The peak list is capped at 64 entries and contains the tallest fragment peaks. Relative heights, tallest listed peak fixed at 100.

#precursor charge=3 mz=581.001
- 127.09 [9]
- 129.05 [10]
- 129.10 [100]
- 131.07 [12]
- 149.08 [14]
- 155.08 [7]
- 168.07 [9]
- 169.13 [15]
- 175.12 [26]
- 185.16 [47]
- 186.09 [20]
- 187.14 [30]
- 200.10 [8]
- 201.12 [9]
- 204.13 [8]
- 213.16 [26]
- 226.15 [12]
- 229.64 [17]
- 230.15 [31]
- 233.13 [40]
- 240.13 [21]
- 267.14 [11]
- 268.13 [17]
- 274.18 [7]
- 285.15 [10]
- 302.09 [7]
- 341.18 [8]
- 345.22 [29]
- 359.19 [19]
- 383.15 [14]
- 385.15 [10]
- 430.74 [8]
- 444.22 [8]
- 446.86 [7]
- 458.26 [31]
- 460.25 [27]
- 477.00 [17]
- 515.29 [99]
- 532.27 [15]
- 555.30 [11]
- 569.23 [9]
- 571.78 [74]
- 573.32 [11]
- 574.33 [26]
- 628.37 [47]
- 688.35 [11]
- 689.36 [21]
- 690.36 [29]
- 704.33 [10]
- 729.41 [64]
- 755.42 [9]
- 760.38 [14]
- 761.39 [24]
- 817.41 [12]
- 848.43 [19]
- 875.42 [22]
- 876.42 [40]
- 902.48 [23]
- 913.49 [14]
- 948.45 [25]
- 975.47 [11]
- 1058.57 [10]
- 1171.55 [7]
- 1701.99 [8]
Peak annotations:
175.12 y1
274.18 y2
458.26 y4
229.64 y4^2
515.29 y5
628.37 y6
729.41 y7
1058.57 y10
230.15 b2
359.19 b3
913.49 b8
341.18 b3-H2O
555.30 int(PKVET)
Sequence: TKEPKVETVTLGPSVR
Certainty: near certain, 99%
Mods: none
Molecular formula: C76H133N21O25
Theoretical neutral mass: 1739.9781 Da
Backbone bonds with an ion: 10 of 15
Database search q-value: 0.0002
Protein match: Small ribosomal subunit protein uS11y (RPS14B, Q9CAX6)
Protein's organism: Arabidopsis thaliana

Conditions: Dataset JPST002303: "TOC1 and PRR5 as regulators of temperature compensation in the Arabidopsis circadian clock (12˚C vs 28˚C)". Species: Arabidopsis thaliana. The study asks how the Arabidopsis circadian clock keeps a period near 24 h across ambient temperatures, focusing on the clock proteins TOC1 and PRR5 and their temperature-dependent degradation by the E3 ligase LKP2. These proteomics runs compare plants at 12 °C and 28 °C. Protease: trypsin. Acquired on Orbitrap Exploris 480 with HCD.